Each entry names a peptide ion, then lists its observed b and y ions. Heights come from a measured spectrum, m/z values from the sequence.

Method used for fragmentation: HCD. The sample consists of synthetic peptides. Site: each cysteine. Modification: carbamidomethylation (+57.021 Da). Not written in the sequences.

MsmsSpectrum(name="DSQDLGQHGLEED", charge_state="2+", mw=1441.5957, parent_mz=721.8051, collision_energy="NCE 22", data=[(134.045, 0.10, "y1"), (263.087, 0.49, "y2"), (331.125, 0.20, "b3"), (392.130, 0.21, "y3"), (446.152, 0.41, "b4"), (559.236, 0.34, "b5"), (590.765, 0.39, "b11^2"), (620.776, 0.48, "y11^2"), (655.286, 1.00, "b12^2"), (884.374, 0.81, "y8"), (997.458, 0.29, "y9"), (1051.480, 0.74, "b10"), (1112.485, 0.39, "y10"), (1180.523, 0.76, "b11")])

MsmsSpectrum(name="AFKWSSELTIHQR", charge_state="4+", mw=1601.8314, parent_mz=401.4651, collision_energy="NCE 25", data=[(175.119, 0.32, "y1"), (219.113, 0.15, "b2"), (220.622, 0.20, "y3^2"), (267.147, 0.04, "b4^2"), (277.164, 0.13, "y4^2"), (303.178, 0.29, "y2"), (310.663, 0.03, "b5^2"), (327.688, 0.29, "y5^2"), (328.514, 0.04, "y8^3"), (384.230, 0.53, "y6^2"), (440.236, 0.89, "y3"), (448.751, 0.17, "y7^2"), (462.249, 0.92, "y11^3"), (492.267, 0.45, "y8^2"), (511.272, 0.76, "y12^3"), (533.287, 0.06, "b4"), (535.783, 0.44, "y9^2"), (553.320, 0.47, "y4"), (620.319, 0.28, "b5"), (628.823, 1.00, "y10^2"), (654.368, 0.59, "y5"), (692.870, 0.13, "y11^2"), (767.452, 0.20, "y6"), (896.495, 0.04, "y7"), (983.527, 0.10, "y8"), (1070.559, 0.06, "y9")])

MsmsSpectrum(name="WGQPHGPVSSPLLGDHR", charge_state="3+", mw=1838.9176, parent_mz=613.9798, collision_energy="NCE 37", data=[(175.119, 0.24, "y1"), (244.108, 0.01, "b2"), (299.159, 0.02, "y5^2"), (312.178, 1.00, "y2"), (372.167, 0.05, "b3"), (404.227, 0.07, "y7^2"), (484.226, 0.23, "y4"), (597.310, 0.40, "y5"), (606.278, 0.05, "b5"), (663.300, 0.06, "b6"), (710.394, 0.20, "y6"), (760.353, 0.02, "b7"), (807.447, 0.26, "y7"), (859.421, 0.05, "b8"), (894.479, 0.03, "y8"), (946.453, 0.02, "b9"), (981.511, 0.08, "y9"), (1033.485, 0.03, "b10"), (1177.632, 0.05, "y11"), (1234.654, 0.05, "y12")])

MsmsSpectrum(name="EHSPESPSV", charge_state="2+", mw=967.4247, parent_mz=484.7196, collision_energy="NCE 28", data=[(118.086, 0.41, "y1"), (205.118, 0.19, "y2"), (267.109, 0.37, "b2"), (302.171, 1.00, "y3"), (334.138, 0.04, "b6^2"), (354.141, 0.48, "b3"), (382.664, 0.19, "b7^2"), (389.203, 0.13, "y4"), (426.180, 0.07, "b8^2"), (451.194, 0.03, "b4"), (580.236, 0.24, "b5"), (615.298, 0.01, "y6"), (667.268, 0.95, "b6"), (702.330, 0.02, "y7"), (764.321, 0.03, "b7"), (851.353, 0.38, "b8")])